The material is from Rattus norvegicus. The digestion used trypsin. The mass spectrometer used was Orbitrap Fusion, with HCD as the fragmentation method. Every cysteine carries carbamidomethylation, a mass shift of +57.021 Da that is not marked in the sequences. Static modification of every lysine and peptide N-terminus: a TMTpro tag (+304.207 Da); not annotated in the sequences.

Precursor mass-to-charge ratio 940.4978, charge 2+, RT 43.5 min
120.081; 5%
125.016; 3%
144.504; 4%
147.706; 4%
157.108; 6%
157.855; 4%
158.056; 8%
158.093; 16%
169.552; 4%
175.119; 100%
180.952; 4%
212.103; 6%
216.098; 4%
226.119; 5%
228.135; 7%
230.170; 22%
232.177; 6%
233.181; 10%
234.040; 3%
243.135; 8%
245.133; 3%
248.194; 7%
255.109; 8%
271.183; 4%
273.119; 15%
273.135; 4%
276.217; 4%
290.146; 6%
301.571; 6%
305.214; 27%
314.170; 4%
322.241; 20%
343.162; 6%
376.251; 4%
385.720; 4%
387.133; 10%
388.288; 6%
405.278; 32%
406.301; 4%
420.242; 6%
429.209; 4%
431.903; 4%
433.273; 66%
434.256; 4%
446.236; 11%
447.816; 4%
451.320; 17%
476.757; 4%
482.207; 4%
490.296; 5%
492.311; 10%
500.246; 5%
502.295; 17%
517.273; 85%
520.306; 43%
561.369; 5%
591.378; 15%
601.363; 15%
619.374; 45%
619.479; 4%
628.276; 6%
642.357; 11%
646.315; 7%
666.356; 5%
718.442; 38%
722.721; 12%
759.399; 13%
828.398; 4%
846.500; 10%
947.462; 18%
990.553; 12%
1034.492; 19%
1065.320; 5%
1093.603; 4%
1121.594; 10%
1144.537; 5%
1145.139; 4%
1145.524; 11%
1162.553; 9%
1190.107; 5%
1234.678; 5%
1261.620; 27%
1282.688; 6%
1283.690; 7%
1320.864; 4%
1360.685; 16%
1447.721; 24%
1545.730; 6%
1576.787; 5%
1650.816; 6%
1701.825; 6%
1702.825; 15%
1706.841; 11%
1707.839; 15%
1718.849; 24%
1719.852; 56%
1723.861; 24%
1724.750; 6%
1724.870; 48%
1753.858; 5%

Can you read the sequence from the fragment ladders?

The precursor ion at m/z 940.4978 carries charge 2+, so its neutral mass is 1878.981 Da.

Start at 19.018 (water plus a proton) and follow the y series from the C-terminus:
y1 175.119: +156.101 = R
y2 290.146: +115.027 = D
y 446.236: +156.090 = possibly R, or G + V
y 517.273: +71.037 = A
y 646.315: +129.042 = E
y 759.399: +113.084 = L/I
y 947.462: +188.063 = possibly G + M, or S + T
y 1034.492: +87.030 = S
y 1162.553: +128.061 = Q
y 1261.620: +99.067 = V
y 1360.685: +99.065 = V
y 1447.721: +87.036 = S
The gap from the last y ion to the whole peptide (MH+) is 432.27, which corresponds to Q with the terminal +304.21

b ions in order from the N-terminus, measured from a proton (1.007):
b1 433.273: +432.266 = Q with the terminal +304.21
b2 520.306: +87.033 = S
b3 619.374: +99.068 = V
b4 718.442: +99.068 = V
b5 846.500: +128.058 = Q
b7 990.553: +144.053 = possibly G + S
b8 1121.594: +131.041 = M
b9 1234.678: +113.084 = L/I

Given the precursor mass, the b ion at 990.553 and the y ion at 947.462 break bonds that are 57.02 apart: G

Together the steps give QSVVQSGMLEA[gap 156.090]DR, with each open stretch written as its mass. Leu and Ile weigh the same, so both are written L.

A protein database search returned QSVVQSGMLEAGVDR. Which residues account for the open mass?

156.090: GV, 156.090 by calculation
The peptide's calculated mass is 1878.979 Da.

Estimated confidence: 99%
Assignments: 157.108 y1-H2O, 158.093 y1-NH3, 175.119 y1, 216.098 internal QS, 228.135 internal VQ, 243.135 internal LE, 245.133 internal ML, 273.119 y2-NH3, 290.146 y2, 305.214 tag ion, 314.170 internal LEA, 343.162 internal AGVD, 405.278 a1, 429.209 y4-NH3, 433.273 b1, 446.236 y4, 492.311 a2, 500.246 y5-NH3, 502.295 b2-H2O, 517.273 y5, 520.306 b2, 591.378 a3, 601.363 b3-H2O, 619.374 b3, 646.315 y6, 718.442 b4, 759.399 y7, 846.500 b5, 947.462 y9, 990.553 b7, 1034.492 y10, 1093.603 a8, 1121.594 b8, 1144.537 y11-H2O, 1145.524 y11-NH3, 1162.553 y11, 1234.678 b9, 1261.620 y12, 1360.685 y13, 1447.721 y14